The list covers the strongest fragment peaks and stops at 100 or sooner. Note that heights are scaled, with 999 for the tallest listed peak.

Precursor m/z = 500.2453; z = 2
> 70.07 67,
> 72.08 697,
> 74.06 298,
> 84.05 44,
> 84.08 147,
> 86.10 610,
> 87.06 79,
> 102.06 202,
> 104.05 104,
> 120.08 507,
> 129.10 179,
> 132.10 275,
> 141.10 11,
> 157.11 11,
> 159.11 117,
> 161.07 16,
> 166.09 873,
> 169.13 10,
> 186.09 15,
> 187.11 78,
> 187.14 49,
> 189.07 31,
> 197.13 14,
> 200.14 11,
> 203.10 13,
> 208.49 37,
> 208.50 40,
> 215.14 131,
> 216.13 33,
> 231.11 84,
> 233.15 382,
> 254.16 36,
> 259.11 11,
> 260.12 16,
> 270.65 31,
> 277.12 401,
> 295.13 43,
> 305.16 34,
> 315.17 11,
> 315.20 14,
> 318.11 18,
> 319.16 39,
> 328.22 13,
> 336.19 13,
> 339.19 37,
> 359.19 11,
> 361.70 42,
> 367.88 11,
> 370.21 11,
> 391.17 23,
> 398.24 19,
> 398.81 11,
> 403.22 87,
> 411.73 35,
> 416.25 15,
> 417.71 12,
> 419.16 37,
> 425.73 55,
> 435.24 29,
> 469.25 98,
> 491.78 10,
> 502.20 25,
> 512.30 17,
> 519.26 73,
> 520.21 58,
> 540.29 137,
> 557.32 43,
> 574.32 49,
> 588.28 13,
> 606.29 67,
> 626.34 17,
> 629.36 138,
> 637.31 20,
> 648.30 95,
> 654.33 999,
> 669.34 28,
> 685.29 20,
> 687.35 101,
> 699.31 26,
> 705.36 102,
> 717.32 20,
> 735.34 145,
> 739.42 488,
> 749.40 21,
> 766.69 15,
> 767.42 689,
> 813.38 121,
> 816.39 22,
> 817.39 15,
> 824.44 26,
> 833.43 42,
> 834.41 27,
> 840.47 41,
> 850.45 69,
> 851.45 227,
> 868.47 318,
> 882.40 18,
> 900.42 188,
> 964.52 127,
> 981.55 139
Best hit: VSKTTGMEF 99%
Molecular formula: C43H70N10O15S
Monoisotopic mass: 998.4743 Da
Matched intensity: 39%
Backbone bonds with an ion: 7 of 8
Protein: Mucin-16 (MUC16, Q8WXI7)
Taxon: Homo sapiens
Measured neutral mass: 998.476 Da
Order not fixed by the main ion series: T5-G6
Marked peaks: 166.09 = y1, 72.08 = imm V, 120.08 = imm F, 277.12 = y2-H2O, 74.06 = imm T, 102.06 = imm E, 900.42 = y8, 84.08 = imm K-NH3, 813.38 = y7, 159.11 = a2, 104.05 = imm M, 705.36 = b7, 687.35 = b7-H2O, 187.11 = b2, 574.32 = b6, 84.05 = imm E-H2O, 295.13 = y2, 419.16 = internal TGME, 834.41 = b8, 391.17 = internal TTGM, 816.39 = b8-H2O, 685.29 = y6, 398.24 = b4-H2O, 882.40 = y8-H2O, 318.11 = internal GME, 260.12 = internal TTG, 416.25 = b4, 817.39 = b8-NH3, 315.20 = b3
Probable co-eluting peptide: RPTNANLTL/2 at m/z 500.28, with 132.10 = y1, 233.15 = y2, 254.16 = b2, 469.25 = b4, 540.29 = b5, 654.33 = b6, 767.42 = b7, 868.47 = b8

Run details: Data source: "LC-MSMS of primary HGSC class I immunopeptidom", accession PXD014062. Sample source (organism): Homo sapiens. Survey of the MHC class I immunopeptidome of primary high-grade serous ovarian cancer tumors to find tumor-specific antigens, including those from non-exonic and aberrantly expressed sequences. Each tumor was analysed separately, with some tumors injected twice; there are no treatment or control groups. Data were acquired on peptides that had not been treated with a protease. Measured on Q Exactive HF.